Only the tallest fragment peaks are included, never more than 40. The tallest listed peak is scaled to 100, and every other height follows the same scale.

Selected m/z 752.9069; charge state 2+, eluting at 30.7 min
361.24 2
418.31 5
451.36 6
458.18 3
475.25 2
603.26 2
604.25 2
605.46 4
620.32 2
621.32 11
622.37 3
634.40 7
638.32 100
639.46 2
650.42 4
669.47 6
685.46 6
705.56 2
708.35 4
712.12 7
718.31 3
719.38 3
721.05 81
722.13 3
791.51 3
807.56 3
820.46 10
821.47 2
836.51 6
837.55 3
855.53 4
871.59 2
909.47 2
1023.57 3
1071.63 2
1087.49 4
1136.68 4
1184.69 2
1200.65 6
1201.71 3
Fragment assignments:
mz,ion
418.31,b1
451.36,y1
634.40,b3
685.46,y3
705.56,b4
820.46,b5
821.47,b5+i
871.59,y5
1087.49,y7
Leading candidate: (itraq8)-LTDADAM(diox)K(itraq8)
How sure: 40%
Not ruled out: other (prob. 60%)

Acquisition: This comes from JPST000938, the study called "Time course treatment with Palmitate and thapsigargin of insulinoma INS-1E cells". Species sampled: Rattus rattus. Sample details: material: INS-1E insulinoma cells; strain: INS-1E. Enzyme: trypsin. Mass spectrometer LTQ Orbitrap Velos, fragmentation CID. The fragment scans are low resolution (about ±0.5 m/z).